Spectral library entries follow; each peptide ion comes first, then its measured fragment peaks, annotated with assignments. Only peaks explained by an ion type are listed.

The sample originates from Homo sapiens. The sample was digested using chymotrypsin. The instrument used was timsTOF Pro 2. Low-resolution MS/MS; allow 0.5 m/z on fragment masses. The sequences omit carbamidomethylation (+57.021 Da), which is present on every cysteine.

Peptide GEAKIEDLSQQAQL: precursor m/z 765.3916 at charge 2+
242.2 ... 1689 y2-18
260.2 ... 3522 y2
331.2 ... 3291 y3
386.2 ... 1923 b4
459.3 ... 4847 y4
460.3 ... 1439 y4 M+1
499.3 ... 2100 b5
536.3 ... 1243 b10^2+
569.3 ... 1260 y5-18
587.3 ... 3129 y5
600.3 ... 5649 a6 or b11^2+
628.4 ... 6509 b6
629.4 ... 3041 b6 M+1
635.8 ... 6376 b12^2+
657.3 ... 3174 y6-17
674.4 ... 6937 y6
675.4 ... 2907 y6 M+1
699.9 ... 8019 b13^2+
743.4 ... 5741 b7
744.4 ... 1636 b7 M+1
756.4 ... 6215 parent-18^2+
787.4 ... 1305 y7
856.4 ... 9999 b8
857.4 ... 4988 b8 M+1
902.5 ... 1359 y8
943.5 ... 6750 b9
944.5 ... 2012 b9 M+1
1053.5 ... 1395 b10-18
1071.5 ... 2156 b10
1270.6 ... 4720 b12
P(correct): 0.99

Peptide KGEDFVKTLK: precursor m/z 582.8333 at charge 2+
260.2 ... 2528 y2
315.2 ... 1983 b3
343.3 ... 786 y3-18
361.3 ... 1188 y3
413.2 ... 1483 b4-17
430.2 ... 3279 b4
431.2 ... 822 b4 M+1
489.4 ... 1599 y4
560.3 ... 1885 b5-17
573.9 ... 9999 parent-18^2+
577.3 ... 4671 b5
588.4 ... 1411 y5
676.3 ... 6756 b6
677.4 ... 1179 b6 M+1
735.5 ... 1018 y6
804.4 ... 2198 b7
805.4 ... 1000 b7 M+1
850.5 ... 3154 y7
979.5 ... 1671 y8
1001.5 ... 1081 b9-17
1018.5 ... 3252 b9
1036.6 ... 4653 y9
1037.6 ... 3536 y9 M+1
P(correct): 0.90

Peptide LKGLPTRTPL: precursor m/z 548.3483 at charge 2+
229.2 ... 1821 y2
242.2 ... 630 b2
330.2 ... 331 y3
492.3 ... 420 b5-17
738.5 ... 224 a7
766.5 ... 2436 b7
767.5 ... 1019 b7 M+1
836.5 ... 392 y8-18
837.5 ... 810 y8-17
839.6 ... 1914 a8
849.5 ... 2993 b8-18
854.5 ... 8666 y8
855.5 ... 3579 y8 M+1
867.5 ... 9999 b8
868.5 ... 5244 b8 M+1
P(correct): 0.90

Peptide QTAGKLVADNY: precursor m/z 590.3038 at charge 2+
230.1 ... 3516 b2
279.1 ... 2414 y2-17
296.2 ... 3968 y2
465.2 ... 2271 y4-17
468.3 ... 3065 b5-18
482.3 ... 3615 y4
486.3 ... 2834 b5
680.4 ... 2722 b7-18
681.4 ... 9377 b7-17
682.4 ... 3439 b7-17 M+1
698.4 ... 6251 b7
699.4 ... 3506 b7 M+1
751.5 ... 1841 b8-18
752.4 ... 6205 b8-17
769.5 ... 4090 b8
862.4 ... 2162 y8-17
866.5 ... 2094 b9-18
867.5 ... 9999 b9-17
879.5 ... 4575 y8
884.5 ... 2138 b9
950.5 ... 8982 y9
951.5 ... 4266 y9 M+1
981.5 ... 7806 b10-17
982.5 ... 4852 b10-17 M+1
P(correct): 0.99

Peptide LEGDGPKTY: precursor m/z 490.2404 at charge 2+
215.2 ... 815 a2
243.2 ... 573 b2
472.3 ... 392 b5
508.3 ... 865 y4
565.3 ... 1933 y5
566.3 ... 279 y5 M+1
680.3 ... 938 y6
681.3 ... 250 y6 M+1
697.4 ... 493 b7
719.4 ... 691 y7-18
737.4 ... 9999 y7
738.4 ... 4072 y7 M+1
798.4 ... 455 b8
848.4 ... 1431 y8-18
866.4 ... 3911 y8
867.4 ... 2154 y8 M+1
P(correct): 0.99